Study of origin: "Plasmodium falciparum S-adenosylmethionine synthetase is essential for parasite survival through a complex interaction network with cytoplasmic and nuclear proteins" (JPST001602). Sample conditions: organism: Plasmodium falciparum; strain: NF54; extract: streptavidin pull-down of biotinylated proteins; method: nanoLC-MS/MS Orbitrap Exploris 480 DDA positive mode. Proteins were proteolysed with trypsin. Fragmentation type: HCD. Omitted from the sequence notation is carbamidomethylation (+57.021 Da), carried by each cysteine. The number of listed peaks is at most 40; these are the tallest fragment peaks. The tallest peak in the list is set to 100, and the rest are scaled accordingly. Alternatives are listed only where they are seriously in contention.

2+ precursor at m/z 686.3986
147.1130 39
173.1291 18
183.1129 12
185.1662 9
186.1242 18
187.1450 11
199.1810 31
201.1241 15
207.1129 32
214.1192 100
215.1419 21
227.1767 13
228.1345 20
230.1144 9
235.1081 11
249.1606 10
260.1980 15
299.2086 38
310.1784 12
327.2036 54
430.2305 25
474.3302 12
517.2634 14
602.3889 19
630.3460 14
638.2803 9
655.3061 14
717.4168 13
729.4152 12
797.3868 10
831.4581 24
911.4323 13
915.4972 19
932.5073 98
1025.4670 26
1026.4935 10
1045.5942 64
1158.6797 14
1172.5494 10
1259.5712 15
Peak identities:
  147.1130 y1
  260.1980 y2
  474.3302 y4
  602.3889 y6
  717.4168 y7
  831.4581 y8
  932.5073 y9
  1045.5942 y10
  1158.6797 y11
  214.1192 b3
  327.2036 b4
  186.1242 a3
  299.2086 a4
  187.1450 int(IT-CO)
  199.1810 int(II-CO)
  215.1419 int(IT)
  227.1767 int(II)
  230.1144 int(GAT)
Peptide candidates:
1. GGVIITNDGATILK, probability 0.99
Calculated mass: 1370.7769 Da
Precursor error: +4.2 ppm
Bond coverage: 9 of 13
Measured neutral mass: 1370.783 Da